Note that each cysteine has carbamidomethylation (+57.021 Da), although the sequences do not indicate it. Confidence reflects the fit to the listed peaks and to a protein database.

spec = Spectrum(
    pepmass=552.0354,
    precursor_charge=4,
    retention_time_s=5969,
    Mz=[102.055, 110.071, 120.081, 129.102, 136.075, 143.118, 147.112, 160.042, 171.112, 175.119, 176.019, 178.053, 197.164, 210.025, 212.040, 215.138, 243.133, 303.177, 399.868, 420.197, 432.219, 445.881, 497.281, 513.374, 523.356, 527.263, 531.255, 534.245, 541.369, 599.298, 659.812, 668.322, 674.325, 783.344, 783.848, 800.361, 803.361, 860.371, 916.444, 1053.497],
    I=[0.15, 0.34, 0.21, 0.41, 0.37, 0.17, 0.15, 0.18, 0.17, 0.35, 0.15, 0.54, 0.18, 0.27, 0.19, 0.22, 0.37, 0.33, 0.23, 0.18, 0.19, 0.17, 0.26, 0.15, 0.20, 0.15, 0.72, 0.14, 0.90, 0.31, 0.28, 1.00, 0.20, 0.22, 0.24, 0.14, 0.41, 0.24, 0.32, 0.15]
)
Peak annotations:
mz,ion
175.119,y1
303.177,y2
432.219,y3
674.325,y5
803.361,y6
916.444,y7
1053.497,y8
668.322,y11(2+)
445.881,y11(3+)
783.344,y13(2+)
541.369,b5
659.812,y11-NH3(2+)
523.356,b5-H2O
513.374,a5
215.138,int. IE-CO
243.133,int. IE
420.197,int. PANH
102.055,immonium E
110.071,immonium H
783.848,y13(2+) M+1
Best match: KVLSLVDDPANHIENQEQR, 0.99
PTMs: none | Elemental formula: C93H153N29O33 | Share of listed intensity explained: 55% | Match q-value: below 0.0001 | Protein: Large ribosomal subunit protein mL37 (Mrpl37, Q921S7) | Taxon: Mus musculus | Order taken from the database: K1-L5, P9-N11, N15-Q16

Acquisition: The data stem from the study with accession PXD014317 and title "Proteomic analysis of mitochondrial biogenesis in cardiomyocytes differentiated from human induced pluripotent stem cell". Organisms in this study: Homo sapiens and Mus musculus. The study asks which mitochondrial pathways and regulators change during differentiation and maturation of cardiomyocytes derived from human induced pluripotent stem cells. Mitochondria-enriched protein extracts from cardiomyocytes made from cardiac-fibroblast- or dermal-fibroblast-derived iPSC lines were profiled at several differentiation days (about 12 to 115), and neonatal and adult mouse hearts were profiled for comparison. Experimental condition: material: heart; time: adult (90 days); extract: mitochondria-enriched protein extract. Proteins were proteolysed with trypsin. The measurements were made on Q Exactive.